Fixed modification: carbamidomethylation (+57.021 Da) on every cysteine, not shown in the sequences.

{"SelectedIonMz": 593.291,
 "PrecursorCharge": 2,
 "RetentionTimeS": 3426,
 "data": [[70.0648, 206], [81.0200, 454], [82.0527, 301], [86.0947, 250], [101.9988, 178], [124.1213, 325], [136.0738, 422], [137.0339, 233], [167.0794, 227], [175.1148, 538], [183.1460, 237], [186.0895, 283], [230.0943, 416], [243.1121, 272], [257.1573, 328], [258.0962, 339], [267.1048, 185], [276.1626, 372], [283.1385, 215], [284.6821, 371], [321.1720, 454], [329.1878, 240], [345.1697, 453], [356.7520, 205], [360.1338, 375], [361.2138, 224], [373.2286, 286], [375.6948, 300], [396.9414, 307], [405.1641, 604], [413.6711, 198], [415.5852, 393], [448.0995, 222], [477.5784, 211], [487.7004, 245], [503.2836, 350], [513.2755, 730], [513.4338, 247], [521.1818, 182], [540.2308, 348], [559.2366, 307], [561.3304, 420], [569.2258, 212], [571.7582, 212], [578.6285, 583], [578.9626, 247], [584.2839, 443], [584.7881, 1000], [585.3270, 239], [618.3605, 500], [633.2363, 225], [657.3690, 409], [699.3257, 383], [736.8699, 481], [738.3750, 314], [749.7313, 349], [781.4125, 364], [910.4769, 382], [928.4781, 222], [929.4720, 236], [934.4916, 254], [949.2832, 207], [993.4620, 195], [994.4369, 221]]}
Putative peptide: CPFYGSLSVR
ID confidence: near certain, 99%
Other candidates: none found
Elemental formula: C53H80N14O15S
Matched intensity: 30%
Bond coverage: 7 of 9
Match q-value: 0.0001
Protein's organism: Haloferax mediterranei
Precursor neutral mass: 1184.567 Da
Identified fragments:
513.2755	y9^2
405.1641	b3
175.1148	y1
618.3605	y6
584.2839	precursor-18^2
136.0738	immonium Y
561.3304	y5
230.0943	a2
910.4769	y8-18
781.4125	y7
257.1573	y2-17
86.0947	immonium L/I
361.2138	y3
928.4781	y8
70.0648	immonium P
993.4620	b9-18

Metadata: The biological material was derived from Haloferax mediterranei ATCC 33500. Conditions of this sample: strain: R-4 (ATCC 33500); material: membrane fraction (detergent micelles); genotype: wild type; treatment: anaerobic with 50 mM nitrate (denitrifying); time: 6 days anaerobic incubation; medium: 20% salt water with 0.5% yeast extract; extract: Triton X-100 solubilised membrane proteins; method: reversed-phase peptide LC, positive ESI QTOF, Auto MS/MS. Proteolysis was carried out with trypsin. The experiment used CID for fragmentation.